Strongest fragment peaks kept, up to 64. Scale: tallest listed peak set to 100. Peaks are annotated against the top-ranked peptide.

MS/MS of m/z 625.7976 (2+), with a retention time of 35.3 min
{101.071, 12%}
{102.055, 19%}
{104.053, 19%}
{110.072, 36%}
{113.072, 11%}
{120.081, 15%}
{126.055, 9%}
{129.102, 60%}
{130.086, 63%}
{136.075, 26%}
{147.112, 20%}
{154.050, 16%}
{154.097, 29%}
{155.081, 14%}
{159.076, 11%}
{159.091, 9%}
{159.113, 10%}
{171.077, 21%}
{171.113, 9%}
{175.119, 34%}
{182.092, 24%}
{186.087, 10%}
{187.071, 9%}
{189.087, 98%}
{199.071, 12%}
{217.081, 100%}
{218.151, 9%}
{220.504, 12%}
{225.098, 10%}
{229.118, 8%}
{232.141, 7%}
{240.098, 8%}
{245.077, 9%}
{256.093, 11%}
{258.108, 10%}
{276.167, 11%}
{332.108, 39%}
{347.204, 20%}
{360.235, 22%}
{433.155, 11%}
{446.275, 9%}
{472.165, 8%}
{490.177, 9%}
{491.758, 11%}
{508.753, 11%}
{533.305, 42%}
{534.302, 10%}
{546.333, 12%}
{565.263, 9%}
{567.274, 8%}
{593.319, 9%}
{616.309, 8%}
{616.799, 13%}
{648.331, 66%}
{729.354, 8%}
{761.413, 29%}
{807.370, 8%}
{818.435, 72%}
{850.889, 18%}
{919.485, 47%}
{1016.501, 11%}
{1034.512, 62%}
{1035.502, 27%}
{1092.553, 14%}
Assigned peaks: y1 (175.119) | y2 (276.167) | y3 (347.204) | y4 (446.275) | y5 (533.305) | y6 (648.331) | y7 (761.413) | y8 (818.435) | y9 (919.485) | y10 (1034.512) | b2 (217.081) | b3 (332.108) | b4 (433.155) | b5 (490.177) | y10-H2O (1016.501) | y10-H2O++ (508.753) | b2-H2O (199.071) | b5-H2O (472.165) | a2 (189.087) | internal TG (159.076) | internal GL (171.113) | internal LD (229.118) | internal ED (245.077) | imm(E) (102.055)
Suggested sequence: SEDTGLDSVATR - confident
Modifications: none | Formula: C49H83N15O23 | Mass error: +1.6 ppm | Backbone bonds with an ion: 10 of 11 | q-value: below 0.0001 | Protein match: Ubiquitin carboxyl-terminal hydrolase 19 (USP19, O94966) | Position in protein: 434-445 | Order not fixed by the main ion series: S1-E2

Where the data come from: The sample originates from Homo sapiens. The sample: strain: HEK293; material: cell lysate; extract: GFP-Trap affinity pull-down. Peptides were produced with trypsin as the protease. Fragment spectra were generated by HCD and measured on Q Exactive HF-X.